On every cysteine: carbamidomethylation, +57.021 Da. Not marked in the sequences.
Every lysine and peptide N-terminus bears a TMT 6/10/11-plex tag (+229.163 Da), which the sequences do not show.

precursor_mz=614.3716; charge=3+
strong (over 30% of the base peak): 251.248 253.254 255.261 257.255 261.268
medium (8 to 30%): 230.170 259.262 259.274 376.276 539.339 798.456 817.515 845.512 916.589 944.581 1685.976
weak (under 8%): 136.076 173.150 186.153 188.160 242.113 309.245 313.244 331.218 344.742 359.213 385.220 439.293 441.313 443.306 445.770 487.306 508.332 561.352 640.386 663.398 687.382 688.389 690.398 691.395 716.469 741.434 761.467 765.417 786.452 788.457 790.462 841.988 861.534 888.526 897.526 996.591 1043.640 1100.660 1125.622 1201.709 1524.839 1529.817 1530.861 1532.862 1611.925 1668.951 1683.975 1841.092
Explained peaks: 376.276 [y1 +K] | 539.339 [y2 +Y] | 640.386 [y3 +T] | 741.434 [y4 +T] | 798.456 [y5 +G] | 897.526 [y6 +V] | 996.591 [y7 +V] | 359.213 [b1 +E] | 716.469 [b2 +K] | 845.512 [b3 +E] | 944.581 [b4 +V] | 1043.640 [b5 +V] | 1201.709 [b7 +GT] | 331.218 [a1] | 817.515 [a3] | 916.589 [a4] | 1841.092 [precursor] | 136.076 [immonium Y] | 230.170 [intact tag]
Top hit: EKEVVGTTYK [almost certain, 99%]
Modified residues: only the fixed ones; Chemical formula: C75[13C]12H144N15[15N]3O24; Calculated mass: 1840.0914 Da; Share of listed intensity explained: 29%; Cleavages seen: 9 of 9; Protein: Caprin-1 (MGAL_10B085998, A0A8B6D5B7); Protein positions: 74-83; Protein's organism: Mytilus galloprovincialis

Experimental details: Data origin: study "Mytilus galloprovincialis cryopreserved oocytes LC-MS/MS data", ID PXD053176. The sample comes from Mytilus galloprovincialis. Sample conditions: material: oocytes; multiplexed conditions: seawater control, DMSO 1.5 M, ethylene glycol 1.5 M, each cryoprotectant with flash freezing or monitored slow freezing; fraction: 4. The digest was prepared with trypsin. The experiment used LTQ Orbitrap Elite as its mass spectrometer.